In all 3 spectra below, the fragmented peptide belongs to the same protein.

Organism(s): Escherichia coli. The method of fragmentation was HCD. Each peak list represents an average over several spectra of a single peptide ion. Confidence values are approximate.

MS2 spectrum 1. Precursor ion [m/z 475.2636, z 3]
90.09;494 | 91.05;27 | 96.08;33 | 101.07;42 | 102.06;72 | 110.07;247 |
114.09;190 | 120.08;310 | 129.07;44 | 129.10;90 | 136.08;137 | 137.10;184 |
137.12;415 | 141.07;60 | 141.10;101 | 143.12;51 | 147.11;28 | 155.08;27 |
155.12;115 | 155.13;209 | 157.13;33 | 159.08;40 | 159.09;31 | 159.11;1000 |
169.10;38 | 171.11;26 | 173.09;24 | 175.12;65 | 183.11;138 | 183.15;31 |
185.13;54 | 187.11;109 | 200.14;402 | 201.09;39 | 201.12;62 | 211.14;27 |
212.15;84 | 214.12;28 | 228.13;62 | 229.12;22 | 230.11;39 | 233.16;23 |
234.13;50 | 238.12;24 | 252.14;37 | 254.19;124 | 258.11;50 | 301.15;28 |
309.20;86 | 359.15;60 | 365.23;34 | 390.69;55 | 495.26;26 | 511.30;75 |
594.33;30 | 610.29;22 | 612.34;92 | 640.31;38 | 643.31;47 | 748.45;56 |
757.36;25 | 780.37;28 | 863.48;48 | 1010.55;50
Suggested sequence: SVNIFDK[Label:13C(6)15N(2)]TGAEVK[Label:13C(6)15N(2)] (99%)
Identified fragments: 159.11 a_2; 137.12 y_1-18; 120.08 Imm-F; 155.13 y_1; 254.19 y_2; 187.11 b_2; 612.34 y_6; 511.30 y_5; 102.06 Imm-E; 359.15 TGAE internal; 748.45 y_7; 1010.55 y_9; 258.11 GAE internal; 863.48 y_8; 230.11 TGA internal; 169.10 b_2-18; 365.23 y_3-18; 594.33 y_6-18; 301.15 b_3

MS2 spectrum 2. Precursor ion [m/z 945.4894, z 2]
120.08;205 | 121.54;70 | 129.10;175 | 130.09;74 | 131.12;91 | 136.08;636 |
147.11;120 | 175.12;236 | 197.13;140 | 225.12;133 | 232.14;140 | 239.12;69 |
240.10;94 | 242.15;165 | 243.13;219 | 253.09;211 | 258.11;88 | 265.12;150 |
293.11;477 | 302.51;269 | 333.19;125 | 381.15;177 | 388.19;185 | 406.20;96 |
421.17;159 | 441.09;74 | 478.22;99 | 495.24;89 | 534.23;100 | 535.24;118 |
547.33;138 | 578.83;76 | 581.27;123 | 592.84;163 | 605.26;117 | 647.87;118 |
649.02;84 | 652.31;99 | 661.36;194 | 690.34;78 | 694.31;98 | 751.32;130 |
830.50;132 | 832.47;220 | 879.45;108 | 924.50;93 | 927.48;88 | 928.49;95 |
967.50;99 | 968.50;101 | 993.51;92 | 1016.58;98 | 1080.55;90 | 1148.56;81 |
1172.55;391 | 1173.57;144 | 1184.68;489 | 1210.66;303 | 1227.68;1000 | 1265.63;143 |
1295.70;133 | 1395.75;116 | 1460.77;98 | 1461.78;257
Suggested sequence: EIYEQPNAIK[Carbamyl]NTLTGR (99%)
Identified fragments: 1227.68 y_11; 136.08 Imm-Y; 1210.66 y_11-17; 175.12 y_1; 832.47 y_7; 243.13 b_2; 661.36 y_6; 388.19 b_3-18; 421.17 YEQ internal; 232.14 y_2; 547.33 y_5; 225.12 b_2-18; 333.19 y_3; 535.24 b_4; 1016.58 y_9; 406.20 b_3

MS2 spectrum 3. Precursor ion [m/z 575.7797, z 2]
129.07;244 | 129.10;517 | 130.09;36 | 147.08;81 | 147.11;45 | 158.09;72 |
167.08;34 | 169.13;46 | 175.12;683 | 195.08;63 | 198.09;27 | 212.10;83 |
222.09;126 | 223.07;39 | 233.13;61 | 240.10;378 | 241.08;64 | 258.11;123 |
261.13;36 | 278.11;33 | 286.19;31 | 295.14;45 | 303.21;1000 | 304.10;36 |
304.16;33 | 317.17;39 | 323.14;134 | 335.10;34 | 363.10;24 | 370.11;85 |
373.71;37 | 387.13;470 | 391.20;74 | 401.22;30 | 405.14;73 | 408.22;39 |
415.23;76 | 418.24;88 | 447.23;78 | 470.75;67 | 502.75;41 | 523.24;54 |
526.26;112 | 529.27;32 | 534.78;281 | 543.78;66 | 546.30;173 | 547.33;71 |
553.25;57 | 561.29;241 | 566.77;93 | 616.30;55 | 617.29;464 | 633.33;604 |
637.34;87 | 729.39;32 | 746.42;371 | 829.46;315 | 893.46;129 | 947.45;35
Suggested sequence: EQM[Oxidation]LSQDKR (99%)
Identified fragments: 303.21 y_2; 175.12 y_1; 633.33 y_5; 387.13 b_3-18; 240.10 b_2-18; 746.42 y_6; 829.46 y_7-64; 546.30 y_4; 893.46 y_7; 258.11 b_2; 566.77 precursor-18^2; 418.24 y_3; 447.23 y_7^2; 415.23 y_7-64^2; 405.14 b_3; 158.09 y_1-17; 543.78 precursor-64^2; 241.08 b_2-17; 233.13 M[Oxidation]L-28 internal; 616.30 y_5-17; 502.75 y_8-17^2; 317.17 y_5^2; 373.71 y_6^2; 261.13 M[Oxidation]L internal; 729.39 y_6-17; 529.27 y_4-17; 286.19 y_2-17; 401.22 y_3-17

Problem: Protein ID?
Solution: Glutamine--fructose-6-phosphate aminotransferase [isomerizing] (glmS, P17169).

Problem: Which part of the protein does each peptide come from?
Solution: SVNIFDKTGAEVK (219-231), EIYEQPNAIKNTLTGR (256-271), EQMLSQDKR (446-454).

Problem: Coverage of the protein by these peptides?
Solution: 38 out of 609 residues (6%).